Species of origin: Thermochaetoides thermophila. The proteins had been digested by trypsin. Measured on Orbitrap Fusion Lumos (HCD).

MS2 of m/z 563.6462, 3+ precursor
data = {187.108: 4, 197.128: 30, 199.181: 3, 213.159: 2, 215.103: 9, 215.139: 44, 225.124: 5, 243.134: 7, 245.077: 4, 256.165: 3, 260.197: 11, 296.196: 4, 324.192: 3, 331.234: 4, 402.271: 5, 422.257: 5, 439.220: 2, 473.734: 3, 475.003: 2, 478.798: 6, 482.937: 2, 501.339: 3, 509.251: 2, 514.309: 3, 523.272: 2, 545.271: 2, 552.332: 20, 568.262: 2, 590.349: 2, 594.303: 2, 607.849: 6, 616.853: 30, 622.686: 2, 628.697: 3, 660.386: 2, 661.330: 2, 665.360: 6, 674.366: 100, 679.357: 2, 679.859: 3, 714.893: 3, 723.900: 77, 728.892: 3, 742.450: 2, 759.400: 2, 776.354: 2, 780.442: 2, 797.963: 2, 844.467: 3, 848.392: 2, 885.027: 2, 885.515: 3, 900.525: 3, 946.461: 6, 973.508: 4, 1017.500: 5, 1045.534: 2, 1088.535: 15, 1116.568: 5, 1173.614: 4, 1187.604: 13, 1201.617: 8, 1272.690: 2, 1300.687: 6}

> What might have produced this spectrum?
EIVDEFIRDAVAAIK
Posterior probability: 0.99

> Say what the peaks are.
int VD-28 187.108
int IV 213.159
int VD 215.103
a2 215.139
b2-18 225.124
b2 243.134
int DE 245.077
int AAI 256.165
y2 260.197
b3-18 324.192
y3 331.234
y4 402.271
y8^2+ 422.257
b4-18 439.220
y9^2+ 478.798
y13^3+ 482.937
y5 501.339
y10^2+ 552.332
b5-18 568.262
y11-18^2+ 607.849
y11^2+ 616.853
y12-18^2+ 665.360
y12^2+ 674.366
y13-18^2+ 714.893
y13^2+ 723.900
y14^2+ 780.442